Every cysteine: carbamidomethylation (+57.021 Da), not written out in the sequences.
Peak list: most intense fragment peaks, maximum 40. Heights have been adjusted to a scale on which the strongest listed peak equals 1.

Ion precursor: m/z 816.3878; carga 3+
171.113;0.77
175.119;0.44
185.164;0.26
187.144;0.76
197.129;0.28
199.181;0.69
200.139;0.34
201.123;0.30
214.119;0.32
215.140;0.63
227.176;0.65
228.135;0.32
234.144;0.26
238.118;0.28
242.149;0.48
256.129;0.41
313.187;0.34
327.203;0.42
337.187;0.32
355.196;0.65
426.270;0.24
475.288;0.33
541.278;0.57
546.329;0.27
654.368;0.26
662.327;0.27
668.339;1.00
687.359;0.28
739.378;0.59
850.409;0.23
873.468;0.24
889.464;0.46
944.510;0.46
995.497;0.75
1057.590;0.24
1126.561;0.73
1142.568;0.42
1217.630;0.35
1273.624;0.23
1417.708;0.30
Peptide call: (+26)-AGTVWINCYDVFGAQAPFGGYK 0.40
Labelled peaks:
* 668.34 = y6
* 995.50 = y10
* 355.20 = b4
* 739.38 = y7
* 541.28 = b5
* 1142.57 = y11
* 327.20 = a4
* 256.13 = b3
* 337.19 = b4-H2O
* 228.14 = a3
* 238.12 = b3-H2O
* 654.37 = b6
* 850.41 = y8-NH3

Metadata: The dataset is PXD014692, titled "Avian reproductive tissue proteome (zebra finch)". The sample is from Taeniopygia guttata. Gonads dounced in RIPA buffer, 150 µg protein run on NuPAGE gel, 4 molecular-weight fractions per sample, in-gel trypsin digestion, StageTip desalting; EASY-nLC 1200 C18 215-min gradient, Q Exactive HF Top20 DDA, MaxQuant LFQ. Conditions of this sample: run type: fraction series; extract: RIPA buffer protein extract, SDS-PAGE in-gel tryptic digest. The proteins had been digested by trypsin. Dissociation method: HCD.